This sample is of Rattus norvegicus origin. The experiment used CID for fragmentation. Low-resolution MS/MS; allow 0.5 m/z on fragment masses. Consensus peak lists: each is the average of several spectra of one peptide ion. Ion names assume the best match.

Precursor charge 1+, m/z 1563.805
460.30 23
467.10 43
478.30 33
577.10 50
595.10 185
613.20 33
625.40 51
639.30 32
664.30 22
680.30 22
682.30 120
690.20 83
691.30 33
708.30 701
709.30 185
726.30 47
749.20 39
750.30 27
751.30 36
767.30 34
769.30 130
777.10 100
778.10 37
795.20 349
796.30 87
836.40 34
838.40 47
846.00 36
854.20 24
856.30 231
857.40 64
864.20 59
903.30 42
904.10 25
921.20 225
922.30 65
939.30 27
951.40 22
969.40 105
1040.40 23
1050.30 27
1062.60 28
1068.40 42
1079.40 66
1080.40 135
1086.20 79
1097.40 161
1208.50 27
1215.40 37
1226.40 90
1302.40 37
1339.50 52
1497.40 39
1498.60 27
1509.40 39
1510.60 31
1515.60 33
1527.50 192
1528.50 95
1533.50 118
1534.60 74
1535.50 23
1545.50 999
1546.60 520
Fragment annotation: [(595.10, "b5"), (682.30, "y6"), (708.30, "b6"), (709.30, "b6 M+1"), (769.30, "y7"), (777.10, "b7-H2O"), (778.10, "b7-H2O M+1"), (795.20, "b7"), (796.30, "b7 M+1"), (856.30, "y8"), (857.40, "y8 M+1"), (921.20, "b9-H2O"), (922.30, "b9-H2O M+1"), (969.40, "y9"), (1080.40, "y10-NH3"), (1097.40, "y10"), (1226.40, "y11"), (1545.50, "p-H2O")]
Putative peptide: Q[-17.0265]IIEQLSSGFFSPK (very strong, 99%)
Modifications: cyclisation to pyroglutamate on Q1 | Chemical formula: C73H110N16O22 | Cleavages seen: 6 of 13 | Species: Rattus norvegicus | Order not fixed by the main ion series: Q1-I3, G9-K14